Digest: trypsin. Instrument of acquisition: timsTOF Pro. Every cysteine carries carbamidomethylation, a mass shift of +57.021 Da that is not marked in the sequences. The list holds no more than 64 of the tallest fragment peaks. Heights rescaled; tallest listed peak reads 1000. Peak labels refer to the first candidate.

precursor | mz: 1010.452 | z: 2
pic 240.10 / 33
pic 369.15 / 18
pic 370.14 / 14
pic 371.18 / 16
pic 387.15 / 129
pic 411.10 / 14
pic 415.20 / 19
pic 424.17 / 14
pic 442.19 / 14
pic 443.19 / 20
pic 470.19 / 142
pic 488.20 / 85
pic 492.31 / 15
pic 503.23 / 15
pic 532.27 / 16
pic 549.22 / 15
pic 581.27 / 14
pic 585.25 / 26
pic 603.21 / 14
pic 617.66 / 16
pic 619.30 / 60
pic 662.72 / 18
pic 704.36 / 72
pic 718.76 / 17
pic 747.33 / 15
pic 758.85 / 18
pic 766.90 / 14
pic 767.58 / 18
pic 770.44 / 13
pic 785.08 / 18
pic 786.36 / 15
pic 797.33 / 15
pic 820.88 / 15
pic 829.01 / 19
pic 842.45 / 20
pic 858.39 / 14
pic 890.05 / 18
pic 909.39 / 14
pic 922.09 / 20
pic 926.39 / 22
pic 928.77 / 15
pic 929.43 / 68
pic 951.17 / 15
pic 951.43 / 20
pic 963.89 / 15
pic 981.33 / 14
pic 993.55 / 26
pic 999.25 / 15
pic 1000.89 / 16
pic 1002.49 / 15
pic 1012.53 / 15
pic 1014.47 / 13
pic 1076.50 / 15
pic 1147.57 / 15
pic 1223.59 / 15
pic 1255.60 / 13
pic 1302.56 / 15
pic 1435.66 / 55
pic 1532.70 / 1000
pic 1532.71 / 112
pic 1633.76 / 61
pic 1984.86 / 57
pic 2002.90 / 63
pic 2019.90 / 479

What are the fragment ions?
* 240.10 = b2-H2O
* 369.15 = b3-H2O
* 387.15 = b3
* 470.19 = b4-H2O
* 488.20 = b4
* 532.27 = y4
* 585.25 = b5
* 619.30 = y5
* 797.33 = b7
* 926.39 = b8-H2O
* 929.43 = y7
* 1076.50 = y8
* 1223.59 = y9
* 1435.66 = y11
* 1532.70 = y12
* 1633.76 = y13
* 2019.90 = precursor

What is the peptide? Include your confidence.
1) EQETPPDFFYFSDLER (0.99)

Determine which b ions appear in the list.
b3, b4, b5 and b7.

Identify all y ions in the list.
y4, y5, y7, y8, y9, y11, y12 and y13.